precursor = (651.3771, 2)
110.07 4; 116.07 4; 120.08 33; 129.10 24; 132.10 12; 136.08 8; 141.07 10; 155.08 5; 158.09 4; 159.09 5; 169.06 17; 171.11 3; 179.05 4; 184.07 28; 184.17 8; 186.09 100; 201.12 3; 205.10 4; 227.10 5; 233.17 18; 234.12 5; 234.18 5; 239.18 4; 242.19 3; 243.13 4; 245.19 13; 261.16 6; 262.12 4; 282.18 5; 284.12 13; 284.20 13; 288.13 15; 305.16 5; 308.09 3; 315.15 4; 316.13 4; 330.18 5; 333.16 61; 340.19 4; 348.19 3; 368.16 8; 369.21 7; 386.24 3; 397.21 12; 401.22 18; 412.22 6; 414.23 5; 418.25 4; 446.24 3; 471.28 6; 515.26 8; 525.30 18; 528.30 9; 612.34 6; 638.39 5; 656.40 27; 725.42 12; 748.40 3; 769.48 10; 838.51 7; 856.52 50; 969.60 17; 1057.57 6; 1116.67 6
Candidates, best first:
1. ANFISIKGPELL (prob. 0.99)
Modifications: none | Calculated mass: 1300.7391 Da | Error: +0.4 ppm | Cleavages seen: 9 of 11 | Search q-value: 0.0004 | Organism: Mus musculus
Assigned peaks: 186.09 is b2, 333.16 is b3, 856.52 is y8, 120.08 is immonium F, 656.40 is y6, 233.17 is internal FI-CO, 169.06 is b2-NH3, 969.60 is y9, 284.12 is internal GPE, 245.19 is y2, 397.21 is internal GPEL, 132.10 is y1, 769.48 is y7, 528.30 is y5, 515.26 is b5-H2O, 838.51 is y8-H2O, 412.22 is internal KGPE, 261.16 is internal FI, 1116.67 is y10, 471.28 is y4, 1057.57 is b10, 155.08 is internal GP, 234.12 is internal NF-CO, 638.39 is y6-H2O, 330.18 is internal FIS-H2O, 305.16 is a3, 227.10 is internal PE, 158.09 is a2, 243.13 is internal EL, 262.12 is internal NF, 316.13 is b3-NH3, 418.25 is a4, 315.15 is b3-H2O, 340.19 is internal PEL, 201.12 is internal IS, 446.24 is b4, 386.24 is internal SIKG, 242.19 is internal IK, 348.19 is internal FIS

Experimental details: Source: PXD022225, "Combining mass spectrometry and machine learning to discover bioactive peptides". Material from Mus musculus was analysed. Prep note: protease digestion skipped. Acquired with HCD fragmentation.